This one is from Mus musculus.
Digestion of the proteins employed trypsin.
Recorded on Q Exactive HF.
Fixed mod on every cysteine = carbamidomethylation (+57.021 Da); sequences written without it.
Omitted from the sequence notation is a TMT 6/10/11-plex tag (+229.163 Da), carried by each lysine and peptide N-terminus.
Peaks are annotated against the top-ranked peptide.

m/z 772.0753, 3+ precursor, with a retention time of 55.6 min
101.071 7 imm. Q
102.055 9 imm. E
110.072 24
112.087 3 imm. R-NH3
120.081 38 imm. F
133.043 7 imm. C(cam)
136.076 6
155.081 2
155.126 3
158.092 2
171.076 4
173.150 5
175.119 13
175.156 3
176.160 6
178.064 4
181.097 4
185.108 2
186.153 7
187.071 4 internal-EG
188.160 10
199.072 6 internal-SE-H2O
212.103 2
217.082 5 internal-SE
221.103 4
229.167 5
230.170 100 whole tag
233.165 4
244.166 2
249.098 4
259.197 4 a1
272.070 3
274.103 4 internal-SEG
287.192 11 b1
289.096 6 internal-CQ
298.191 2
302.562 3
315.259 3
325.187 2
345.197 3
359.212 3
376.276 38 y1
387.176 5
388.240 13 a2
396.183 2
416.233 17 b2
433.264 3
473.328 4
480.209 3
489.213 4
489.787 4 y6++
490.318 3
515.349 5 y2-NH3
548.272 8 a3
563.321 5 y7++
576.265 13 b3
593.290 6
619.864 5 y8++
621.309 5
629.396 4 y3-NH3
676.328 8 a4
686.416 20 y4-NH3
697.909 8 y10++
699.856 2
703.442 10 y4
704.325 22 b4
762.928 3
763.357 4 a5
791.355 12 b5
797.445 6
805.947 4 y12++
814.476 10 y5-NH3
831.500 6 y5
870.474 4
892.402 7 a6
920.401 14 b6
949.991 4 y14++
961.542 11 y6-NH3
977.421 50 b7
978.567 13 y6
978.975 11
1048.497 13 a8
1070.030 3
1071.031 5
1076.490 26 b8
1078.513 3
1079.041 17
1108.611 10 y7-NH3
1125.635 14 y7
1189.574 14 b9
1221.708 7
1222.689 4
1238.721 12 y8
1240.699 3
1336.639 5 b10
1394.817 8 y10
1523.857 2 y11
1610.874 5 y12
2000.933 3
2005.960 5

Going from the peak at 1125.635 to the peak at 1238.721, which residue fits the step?
The distance between the peaks is 113.086, which fits the residue mass of leucine or isoleucine (L/I), 113.084.

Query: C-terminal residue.
K, that is, lysine.

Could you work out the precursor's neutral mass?
2313.204 Da, calculated as (m/z − 1.00728) × 3.

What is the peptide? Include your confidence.
GECQSEGVLFFQGNRK, 0.99

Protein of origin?
Hemopexin (Hpx, Q91X72), residues 151 to 166; the same sequence is also encoded elsewhere (other genes: 1).

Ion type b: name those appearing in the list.
b1, b2, b3, b4, b5, b6, b7, b8, b9 and b10.

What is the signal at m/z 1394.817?
The ion y10 gives the peak at m/z 1394.817; it corresponds to the last 10 residues (GVLFFQGNRK), charge 1+.